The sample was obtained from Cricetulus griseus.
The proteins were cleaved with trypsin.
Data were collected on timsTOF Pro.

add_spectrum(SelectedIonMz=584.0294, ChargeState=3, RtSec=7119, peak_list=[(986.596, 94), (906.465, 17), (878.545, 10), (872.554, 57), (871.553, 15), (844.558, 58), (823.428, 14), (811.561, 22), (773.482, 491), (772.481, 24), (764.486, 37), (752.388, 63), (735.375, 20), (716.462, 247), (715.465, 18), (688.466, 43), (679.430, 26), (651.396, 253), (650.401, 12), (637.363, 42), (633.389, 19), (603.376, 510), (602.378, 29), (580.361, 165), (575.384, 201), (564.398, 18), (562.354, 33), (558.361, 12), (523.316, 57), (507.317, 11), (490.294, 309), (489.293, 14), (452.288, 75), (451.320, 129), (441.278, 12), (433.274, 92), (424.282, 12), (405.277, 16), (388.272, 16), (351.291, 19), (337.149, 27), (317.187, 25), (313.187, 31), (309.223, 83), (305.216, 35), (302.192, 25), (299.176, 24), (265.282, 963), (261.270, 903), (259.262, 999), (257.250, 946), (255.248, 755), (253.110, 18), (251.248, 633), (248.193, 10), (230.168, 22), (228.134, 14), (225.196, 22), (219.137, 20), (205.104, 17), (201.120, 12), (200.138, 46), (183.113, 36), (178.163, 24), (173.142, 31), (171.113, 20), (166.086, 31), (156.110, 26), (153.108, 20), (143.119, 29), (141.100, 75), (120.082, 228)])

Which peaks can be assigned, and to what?
- 451.320: y1 +K(tmtpro)
- 580.361: y2 +E
- 651.396: y3 +A
- 764.486: y4 +I
- 489.293: y6(2+) +VN
- 433.274: b1 +(tmtpro)-Q
- 490.294: b2 +G
- 603.376: b3 +L
- 716.462: b4 +L
- 773.482: b5 +G
- 872.554: b6 +V
- 986.596: b7 +N
- 562.354: y2-18
- 633.389: y3-18
- 650.401: y10-18(2+)
- 405.277: a1
- 575.384: a3
- 688.466: a4
- 844.558: a6
- 305.216: tag ion

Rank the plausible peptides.
(tmtpro)-QGLLGVNIAEK(tmtpro), 99%

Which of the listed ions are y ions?
y1, y2, y3, y4 and y6.

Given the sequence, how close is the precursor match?
With a calculated m/z of 584.0288, the error comes to +1.0 ppm.

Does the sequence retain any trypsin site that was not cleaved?
Count: 0.

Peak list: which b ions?
b1, b2, b3, b4, b5, b6 and b7.